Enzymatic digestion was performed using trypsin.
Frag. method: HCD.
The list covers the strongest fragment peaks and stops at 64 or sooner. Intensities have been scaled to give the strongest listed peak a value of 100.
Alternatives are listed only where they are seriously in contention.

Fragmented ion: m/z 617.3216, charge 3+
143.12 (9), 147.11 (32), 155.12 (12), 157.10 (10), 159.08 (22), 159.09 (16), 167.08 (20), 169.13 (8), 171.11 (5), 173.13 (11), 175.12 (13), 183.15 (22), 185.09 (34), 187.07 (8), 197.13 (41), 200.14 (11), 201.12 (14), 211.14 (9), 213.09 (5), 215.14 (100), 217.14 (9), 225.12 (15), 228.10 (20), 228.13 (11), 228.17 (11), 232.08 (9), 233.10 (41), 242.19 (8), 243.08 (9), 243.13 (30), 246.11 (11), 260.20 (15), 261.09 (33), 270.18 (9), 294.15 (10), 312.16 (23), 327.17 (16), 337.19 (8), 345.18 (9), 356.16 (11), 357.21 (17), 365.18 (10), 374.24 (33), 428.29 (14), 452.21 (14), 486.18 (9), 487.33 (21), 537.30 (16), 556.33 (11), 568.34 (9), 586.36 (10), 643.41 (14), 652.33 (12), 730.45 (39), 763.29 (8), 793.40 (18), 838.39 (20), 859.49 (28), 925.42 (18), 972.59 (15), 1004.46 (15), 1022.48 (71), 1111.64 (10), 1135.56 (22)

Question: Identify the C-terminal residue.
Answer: Lysine, K.

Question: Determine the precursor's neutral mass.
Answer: Taking the proton mass 1.00728 off the m/z and then multiplying by 3 gives 1848.943 Da.

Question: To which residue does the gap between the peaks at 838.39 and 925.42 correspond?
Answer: Spacing 87.03 -> serine (S), residue mass 87.03.

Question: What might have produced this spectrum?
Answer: ELSASVKLPSGEDYNLK
Estimated probability: 0.99

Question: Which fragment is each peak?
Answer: 147.11 = y1 | 215.14 = a2 | 225.12 = b2-H2O | 228.10 = int(SAS-H2O) | 242.19 = y2-H2O | 243.13 = b2 | 246.11 = int(SAS) | 260.20 = y2 | 312.16 = b3-H2O | 345.18 = int(SASV) | 357.21 = y3-NH3 | 374.24 = y3 | 428.29 = int(SVKL) | 486.18 = int(PSGED) | 537.30 = y4 | 652.33 = y5 | 838.39 = y7 | 925.42 = y8 | 1022.48 = y9 | 1135.56 = y10

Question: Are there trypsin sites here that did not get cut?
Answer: 1 missed: after K7.